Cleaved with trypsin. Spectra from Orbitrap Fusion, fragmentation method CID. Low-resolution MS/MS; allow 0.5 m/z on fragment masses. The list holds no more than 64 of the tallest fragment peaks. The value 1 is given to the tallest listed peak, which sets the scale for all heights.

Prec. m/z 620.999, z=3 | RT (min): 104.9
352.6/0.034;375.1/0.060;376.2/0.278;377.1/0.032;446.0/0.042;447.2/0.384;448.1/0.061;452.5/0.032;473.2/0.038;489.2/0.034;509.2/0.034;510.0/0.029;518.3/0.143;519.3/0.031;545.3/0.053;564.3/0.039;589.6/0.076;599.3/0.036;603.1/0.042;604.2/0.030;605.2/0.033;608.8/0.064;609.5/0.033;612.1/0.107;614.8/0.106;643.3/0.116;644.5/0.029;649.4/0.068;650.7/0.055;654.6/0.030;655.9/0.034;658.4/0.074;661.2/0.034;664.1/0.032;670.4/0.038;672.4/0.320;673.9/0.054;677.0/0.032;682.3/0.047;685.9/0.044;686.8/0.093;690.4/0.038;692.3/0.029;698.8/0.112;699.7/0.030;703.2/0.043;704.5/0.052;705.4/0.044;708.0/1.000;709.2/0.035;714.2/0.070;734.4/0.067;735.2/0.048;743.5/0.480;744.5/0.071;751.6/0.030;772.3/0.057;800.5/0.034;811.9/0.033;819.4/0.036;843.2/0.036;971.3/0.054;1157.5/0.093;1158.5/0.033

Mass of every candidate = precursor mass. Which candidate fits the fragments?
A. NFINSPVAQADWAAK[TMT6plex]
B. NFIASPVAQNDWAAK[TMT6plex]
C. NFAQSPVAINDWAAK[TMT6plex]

NFINSPVAQADWAAK[TMT6plex] (A). Per candidate, the matched b and y ions number 19 for A, 12 for B and 10 for C.

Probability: 99%
Marked peaks: {"376.2": "y1", "447.2": "y2", "518.3": "y3", "704.5": "y4", "819.4": "y5", "545.3": "y8^2", "643.3": "y10^2", "686.8": "y11^2", "800.5": "y13^2", "375.1": "b3", "489.2": "b4", "772.3": "b7", "971.3": "b9", "1157.5": "b11", "672.4": "b12^2", "708.0": "b13^2", "743.5": "b14^2", "698.8": "b13-18^2", "614.8": "precursor-18^3", "377.1": "y1+i", "448.1": "y2+i", "519.3": "y3+i", "1158.5": "b11+i"}